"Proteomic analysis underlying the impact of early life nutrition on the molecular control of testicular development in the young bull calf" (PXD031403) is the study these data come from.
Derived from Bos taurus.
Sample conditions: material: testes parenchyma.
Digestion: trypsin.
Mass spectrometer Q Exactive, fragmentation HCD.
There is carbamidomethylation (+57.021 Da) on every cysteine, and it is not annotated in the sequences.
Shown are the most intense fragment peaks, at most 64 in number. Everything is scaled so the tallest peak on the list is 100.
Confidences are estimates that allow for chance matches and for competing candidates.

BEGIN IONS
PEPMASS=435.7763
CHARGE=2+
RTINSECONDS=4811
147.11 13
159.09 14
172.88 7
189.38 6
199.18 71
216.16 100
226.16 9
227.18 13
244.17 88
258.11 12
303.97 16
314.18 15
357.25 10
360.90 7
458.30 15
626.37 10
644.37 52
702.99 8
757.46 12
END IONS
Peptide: LLWTIPK
Est. probability: 99%
Modifications: none
Molecular formula: C44H71N9O9
Bonds covered: 6 of 6
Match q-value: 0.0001
Protein: Rho GTPase-activating protein 18 (ARHGAP18, A0AAF6DLS1)
Residues: 522-528
Precursor neutral mass: 869.538 Da
Order not shown by the fragments: none
Labelled peaks: {"y1": 147.11, "imm. W": 159.09, "a2": 199.18, "b2": 227.18, "y2": 244.17, "y5-NH3++": 314.18, "y3": 357.25, "y4": 458.30, "y5-H2O": 626.37, "y5": 644.37, "y6": 757.46}